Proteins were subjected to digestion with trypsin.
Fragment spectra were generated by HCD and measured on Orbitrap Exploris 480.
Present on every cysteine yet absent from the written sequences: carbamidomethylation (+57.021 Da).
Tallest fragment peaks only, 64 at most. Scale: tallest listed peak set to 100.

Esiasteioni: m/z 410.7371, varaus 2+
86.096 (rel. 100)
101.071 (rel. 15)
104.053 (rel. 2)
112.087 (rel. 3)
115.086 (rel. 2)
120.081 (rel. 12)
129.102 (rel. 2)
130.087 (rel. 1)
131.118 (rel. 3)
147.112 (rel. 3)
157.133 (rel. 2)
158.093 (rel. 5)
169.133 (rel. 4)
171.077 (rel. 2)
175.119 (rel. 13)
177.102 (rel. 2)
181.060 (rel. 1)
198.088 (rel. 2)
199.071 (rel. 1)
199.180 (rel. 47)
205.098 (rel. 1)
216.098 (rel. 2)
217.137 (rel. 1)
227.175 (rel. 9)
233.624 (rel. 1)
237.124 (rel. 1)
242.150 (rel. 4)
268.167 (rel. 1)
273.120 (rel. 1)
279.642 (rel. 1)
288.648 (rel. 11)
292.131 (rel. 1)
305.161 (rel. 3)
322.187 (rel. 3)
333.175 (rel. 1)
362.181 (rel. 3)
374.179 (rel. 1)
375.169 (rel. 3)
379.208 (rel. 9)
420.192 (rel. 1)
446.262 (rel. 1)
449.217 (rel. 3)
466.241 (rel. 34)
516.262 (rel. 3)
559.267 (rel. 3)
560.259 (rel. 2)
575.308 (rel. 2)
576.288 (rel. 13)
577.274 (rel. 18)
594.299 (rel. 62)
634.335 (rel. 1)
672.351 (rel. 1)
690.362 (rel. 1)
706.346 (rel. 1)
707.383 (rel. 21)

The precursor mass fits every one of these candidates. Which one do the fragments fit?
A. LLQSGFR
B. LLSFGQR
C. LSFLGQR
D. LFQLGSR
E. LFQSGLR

Answer: A (LLQSGFR).

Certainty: very strong, 99%
Ion assignments: y1 at 175.12; y2 at 322.19; y3 at 379.21; y4 at 466.24; y4^2 at 233.62; y5 at 594.30; y6 at 707.38; b2 at 227.18; y1-17 at 158.09; y2-17 at 305.16; y3-17 at 362.18; y4-17 at 449.22; y5-18 at 576.29; y5-17 at 577.27; y5-18^2 at 288.65; y6-17 at 690.36; a2 at 199.18; internal GF-28 at 177.10; internal QS-18 at 198.09; internal GF at 205.10; internal QS at 216.10; internal LQ at 242.15; internal QSG at 273.12; internal SGF at 292.13; immonium L/I at 86.10; immonium Q at 101.07; immonium R-17 at 112.09; immonium F at 120.08